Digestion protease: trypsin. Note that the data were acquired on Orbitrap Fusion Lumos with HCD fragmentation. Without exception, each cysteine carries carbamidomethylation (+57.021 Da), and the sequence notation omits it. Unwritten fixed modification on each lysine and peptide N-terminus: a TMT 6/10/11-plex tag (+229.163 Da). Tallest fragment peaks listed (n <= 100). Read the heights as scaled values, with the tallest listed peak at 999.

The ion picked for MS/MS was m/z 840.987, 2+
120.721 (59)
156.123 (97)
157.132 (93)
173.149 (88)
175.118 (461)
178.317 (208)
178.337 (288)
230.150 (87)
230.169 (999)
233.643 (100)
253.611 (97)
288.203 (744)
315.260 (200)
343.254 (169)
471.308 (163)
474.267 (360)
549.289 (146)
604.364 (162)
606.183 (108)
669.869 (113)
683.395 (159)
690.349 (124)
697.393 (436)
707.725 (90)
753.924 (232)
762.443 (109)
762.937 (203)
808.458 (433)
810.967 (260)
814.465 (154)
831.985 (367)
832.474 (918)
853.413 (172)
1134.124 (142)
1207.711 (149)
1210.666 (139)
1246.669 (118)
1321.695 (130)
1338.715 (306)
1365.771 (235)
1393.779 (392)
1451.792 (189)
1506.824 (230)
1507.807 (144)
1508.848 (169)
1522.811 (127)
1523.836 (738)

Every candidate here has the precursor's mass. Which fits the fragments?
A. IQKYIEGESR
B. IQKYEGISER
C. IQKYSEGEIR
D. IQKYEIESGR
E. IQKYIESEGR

Candidate C, IQKYSEGEIR. b and y ions matched in the spectrum: 9 for A, 9 for B, 15 for C, 9 for D and 9 for E.

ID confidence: 99%
Peak annotations:
  230.169 cleaved tag
  832.474 p-NH3++
  288.203 y2
  175.118 y1
  697.393 b8++
  1393.779 b8
  831.985 p-H2O++
  474.267 y4
  1338.715 y9
  753.924 b9++
  315.260 a1
  853.413 y7
  343.254 b1
  471.308 b2
  604.364 b6++
  1207.711 b6
  1210.666 y8
  1321.695 y9-NH3
  690.349 y6
  669.869 y9++